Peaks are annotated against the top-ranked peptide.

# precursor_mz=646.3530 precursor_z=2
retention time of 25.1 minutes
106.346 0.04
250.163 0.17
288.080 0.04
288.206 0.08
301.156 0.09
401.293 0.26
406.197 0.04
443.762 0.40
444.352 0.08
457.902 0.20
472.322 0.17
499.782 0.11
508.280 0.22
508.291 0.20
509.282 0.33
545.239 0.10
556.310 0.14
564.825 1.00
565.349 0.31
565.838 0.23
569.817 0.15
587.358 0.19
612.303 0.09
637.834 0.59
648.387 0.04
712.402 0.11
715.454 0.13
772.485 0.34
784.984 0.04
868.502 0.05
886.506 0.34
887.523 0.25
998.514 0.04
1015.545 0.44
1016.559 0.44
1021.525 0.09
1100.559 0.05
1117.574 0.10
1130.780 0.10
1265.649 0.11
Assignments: 288.206 [y(2) +LR]; 401.293 [y(3) +L]; 472.322 [y(4) +A]; 587.358 [y(5) +D]; 715.454 [y(6) +K]; 886.506 [y(8) +NG]; 443.762 [y(8)^2]; 1015.545 [y(9) +E]; 508.280 [y(9)^2]; 564.825 [y(10)^2 +L]; 406.197 [b(3) +YLE]; 1117.574 [b(10)]; 868.502 [y(8)-H2O]; 998.514 [y(9)-NH3]; 556.310 [y(10)-NH3^2]; 1100.559 [b(10)-NH3]; 637.834 [p-NH3^2]
First choice: YLENGKDALLR
Confidence: firm, 99%
Modifications: none; Monoisotopic mass: 1290.6932 Da; Precursor error: -1.4 ppm; Intensity explained: 54%; Bond coverage: 9 of 10; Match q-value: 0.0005; Measured neutral mass: 1290.691 Da; Stretches of unproven order: N4-G5

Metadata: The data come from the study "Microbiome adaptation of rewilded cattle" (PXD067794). The sample was taken from Bos taurus. Recorded for this sample: material: feces; setting: rewilded free-ranging herd, forest and coastal foraging; extract: microbial cell protein, in-gel tryptic digest. Digestion enzyme: trypsin. MS instrument: timsTOF Pro.